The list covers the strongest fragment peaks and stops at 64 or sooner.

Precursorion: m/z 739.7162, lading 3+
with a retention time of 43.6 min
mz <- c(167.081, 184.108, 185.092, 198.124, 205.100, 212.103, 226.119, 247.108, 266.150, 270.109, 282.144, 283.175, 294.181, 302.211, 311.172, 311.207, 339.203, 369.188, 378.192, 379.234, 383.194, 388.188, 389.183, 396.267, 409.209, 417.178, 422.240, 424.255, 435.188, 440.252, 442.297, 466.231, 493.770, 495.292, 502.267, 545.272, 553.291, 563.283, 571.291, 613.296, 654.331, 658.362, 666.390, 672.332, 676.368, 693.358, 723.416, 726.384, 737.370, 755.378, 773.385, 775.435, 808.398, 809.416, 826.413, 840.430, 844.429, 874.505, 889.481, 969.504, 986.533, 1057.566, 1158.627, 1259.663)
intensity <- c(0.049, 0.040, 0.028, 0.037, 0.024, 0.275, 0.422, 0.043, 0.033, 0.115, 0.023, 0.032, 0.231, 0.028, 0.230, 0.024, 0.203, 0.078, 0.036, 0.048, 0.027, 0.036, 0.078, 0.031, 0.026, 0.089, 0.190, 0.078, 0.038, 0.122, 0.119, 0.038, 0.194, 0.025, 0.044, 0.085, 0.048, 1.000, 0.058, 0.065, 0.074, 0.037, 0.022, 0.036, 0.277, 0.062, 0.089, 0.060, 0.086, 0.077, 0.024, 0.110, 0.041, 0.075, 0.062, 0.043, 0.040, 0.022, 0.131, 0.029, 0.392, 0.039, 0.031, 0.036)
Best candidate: (-17.03)-QYLPQLTMTTAPNVLPGDFK
Certainty: 99%
Modifications: cyclisation to pyroglutamate on the N-terminus
Error: +3.6 ppm
Matched intensity: 77%
Bond coverage: 14 of 19
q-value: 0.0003
Precursor neutral mass: 2216.127 Da
Residues whose order the peaks leave open: Q1-L3, P4-Q5, T7-M8, F19-K20
Ion assignments: y2 294.181, y3 409.209, y4 466.231, y5 563.283, y5^2 282.144, y6 676.368, y7 775.435, y8 889.481, y9 986.533, y9^2 493.770, y10 1057.566, y11 1158.627, y12 1259.663, b3 388.188, b5 613.296, b6 726.384, y5-H2O 545.272, y6-H2O 658.362, y9-NH3 969.504, y14-H2O^2 737.370, b7-H2O 809.416, a2 247.108, internal PN-CO 184.108, internal PQ-CO 198.124, internal PN 212.103, internal PQ 226.119, internal PGD 270.109, internal PNV 311.172, internal LPQ 339.203, internal LPGD 383.194, internal PGDF 417.178, internal PNVL 424.255, internal TMTT 435.188, internal PQLT 440.252, internal YLPQ 502.267, internal PQLTM 571.291

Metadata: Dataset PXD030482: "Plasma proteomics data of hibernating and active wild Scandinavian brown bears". This one is from Ursus arctos arctos. Recorded for this sample: material: blood plasma (EDTA); extract: 50K MWCO filter permeate. The digestion used trypsin. Instrument and fragmentation method: Q Exactive HF, HCD.